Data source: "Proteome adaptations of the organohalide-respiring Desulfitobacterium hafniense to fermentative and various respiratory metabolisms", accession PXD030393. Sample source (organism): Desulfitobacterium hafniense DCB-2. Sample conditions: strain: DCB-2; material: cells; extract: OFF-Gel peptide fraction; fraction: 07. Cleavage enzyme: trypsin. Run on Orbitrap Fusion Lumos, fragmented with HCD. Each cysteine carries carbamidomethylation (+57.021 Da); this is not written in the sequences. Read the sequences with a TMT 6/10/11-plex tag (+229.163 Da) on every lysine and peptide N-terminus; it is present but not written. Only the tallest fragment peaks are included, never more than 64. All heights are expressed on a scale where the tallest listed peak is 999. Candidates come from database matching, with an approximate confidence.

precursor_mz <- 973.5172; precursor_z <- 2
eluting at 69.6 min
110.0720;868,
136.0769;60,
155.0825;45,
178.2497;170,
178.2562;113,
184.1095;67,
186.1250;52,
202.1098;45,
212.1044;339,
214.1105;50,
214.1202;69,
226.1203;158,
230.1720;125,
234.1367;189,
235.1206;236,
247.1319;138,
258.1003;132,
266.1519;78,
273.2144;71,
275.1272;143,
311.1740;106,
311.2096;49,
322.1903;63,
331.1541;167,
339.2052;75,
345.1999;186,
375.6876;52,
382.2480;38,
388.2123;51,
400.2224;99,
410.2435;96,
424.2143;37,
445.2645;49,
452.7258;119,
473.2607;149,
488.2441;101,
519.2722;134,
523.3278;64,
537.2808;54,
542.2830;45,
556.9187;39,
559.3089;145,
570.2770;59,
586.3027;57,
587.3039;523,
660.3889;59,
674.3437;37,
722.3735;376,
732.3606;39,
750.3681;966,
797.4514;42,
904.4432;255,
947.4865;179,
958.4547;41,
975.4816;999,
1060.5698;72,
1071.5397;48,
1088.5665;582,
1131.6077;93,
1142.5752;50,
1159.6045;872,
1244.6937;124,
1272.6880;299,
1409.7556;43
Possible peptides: {"DQNYPGAIAIHHPNVA": 0.99}
Chemical formula: C84[13C]4H133N24[15N]O25
Theoretical neutral mass: 1945.0009 Da
Mass error: +9.7 ppm
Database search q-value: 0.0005
Taxon: Achromobacter lyticus
Observed mass: 1945.020 Da
Cleavage: one end was not made by the enzyme
Stretches of unproven order: P5-G6, P13-A16
Ions assigned:
110.0720,immonium H
136.0769,immonium Y
155.0825,internal-PG
184.1095,internal-PN-CO
186.1250,internal-NV-CO
212.1044,internal-PN
214.1202,internal-NV
226.1203,internal-PGA
230.1720,intact tag
235.1206,internal-HP
247.1319,internal-HH-CO
275.1272,internal-HH
311.1740,internal-PNV
322.1903,internal-AIH
339.2052,internal-PGAI
345.1999,b1
388.2123,internal-IHH
400.2224,y4
410.2435,internal-PGAIA
445.2645,a2
473.2607,b2
523.3278,internal-PGAIAI
537.2808,y5
559.3089,a3
570.2770,b3-NH3
587.3039,b3
674.3437,y6
722.3735,a4
732.3606,b4-H2O
750.3681,b4
904.4432,b6
947.4865,a7
958.4547,b7-NH3
975.4816,b7
1060.5698,a8
1071.5397,b8-NH3
1088.5665,b8
1131.6077,a9
1142.5752,b9-NH3
1159.6045,b9
1244.6937,a10
1272.6880,b10
1409.7556,b11